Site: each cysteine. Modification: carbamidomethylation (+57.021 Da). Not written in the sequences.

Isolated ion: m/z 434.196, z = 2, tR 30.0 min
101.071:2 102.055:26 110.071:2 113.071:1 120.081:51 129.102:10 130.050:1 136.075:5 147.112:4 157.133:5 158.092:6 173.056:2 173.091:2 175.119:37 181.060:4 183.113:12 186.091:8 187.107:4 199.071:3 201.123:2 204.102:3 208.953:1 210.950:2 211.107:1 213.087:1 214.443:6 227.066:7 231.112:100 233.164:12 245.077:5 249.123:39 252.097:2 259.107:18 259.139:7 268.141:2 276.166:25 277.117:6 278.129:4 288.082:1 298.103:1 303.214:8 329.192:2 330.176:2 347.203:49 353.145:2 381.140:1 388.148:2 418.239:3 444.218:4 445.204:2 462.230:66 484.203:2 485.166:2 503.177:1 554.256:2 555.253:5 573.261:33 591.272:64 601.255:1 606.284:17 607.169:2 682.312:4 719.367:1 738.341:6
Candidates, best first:
  EFEDATR, 0.99
Mods: none
Theoretical neutral mass: 866.3770 Da
Intensity explained: 64%
Backbone bonds with an ion: 6 of 6
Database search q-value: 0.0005
Annotation: a1 102.055, Imm-F 120.081, y1-NH3 158.092, AT internal 173.091, y1 175.119, ED-H2O internal 227.066, ED internal 245.077, a2 249.123, b2-H2O 259.107, y2-NH3 259.139, y2 276.166, b2 277.117, y3-H2O 329.192, y3-NH3 330.176, y3 347.203, b3-H2O 388.148, y4-H2O 444.218, y4-NH3 445.204, y4 462.230, b4-H2O 503.177, y5-H2O 573.261, y5 591.272, y6 738.341

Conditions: The proteins underwent trypsin digestion. The mass spectrometer was Q Exactive HF.